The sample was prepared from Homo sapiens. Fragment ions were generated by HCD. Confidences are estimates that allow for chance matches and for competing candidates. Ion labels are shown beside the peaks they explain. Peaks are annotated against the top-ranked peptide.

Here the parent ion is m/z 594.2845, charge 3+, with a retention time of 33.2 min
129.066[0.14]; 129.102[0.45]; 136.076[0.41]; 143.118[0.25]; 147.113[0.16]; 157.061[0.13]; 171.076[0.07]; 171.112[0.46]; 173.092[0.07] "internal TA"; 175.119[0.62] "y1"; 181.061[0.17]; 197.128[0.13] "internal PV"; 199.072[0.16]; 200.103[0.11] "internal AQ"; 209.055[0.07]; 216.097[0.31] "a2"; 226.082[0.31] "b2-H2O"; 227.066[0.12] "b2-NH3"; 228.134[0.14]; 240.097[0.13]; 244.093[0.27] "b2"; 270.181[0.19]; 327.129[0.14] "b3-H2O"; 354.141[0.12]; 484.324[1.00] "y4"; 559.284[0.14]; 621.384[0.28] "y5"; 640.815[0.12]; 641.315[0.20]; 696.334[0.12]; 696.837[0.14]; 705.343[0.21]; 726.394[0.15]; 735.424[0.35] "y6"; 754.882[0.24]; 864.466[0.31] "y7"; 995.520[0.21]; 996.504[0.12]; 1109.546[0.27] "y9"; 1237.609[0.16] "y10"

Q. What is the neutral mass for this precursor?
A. 1779.832 Da, where the mass equals 3 times (m/z − 1.00728).

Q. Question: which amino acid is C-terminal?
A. Arginine (R)

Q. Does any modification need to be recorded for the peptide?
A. No, none.

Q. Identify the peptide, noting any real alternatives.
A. NETAQQNMENHPVIR (0.99)

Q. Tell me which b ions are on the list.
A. b2.

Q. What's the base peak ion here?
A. m/z: 484.324 | Ion: y4 | Description: the last 4 residues (PVIR), charge 1+

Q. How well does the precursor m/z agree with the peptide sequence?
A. Theory gives m/z 594.2847; the error is then -0.3 ppm.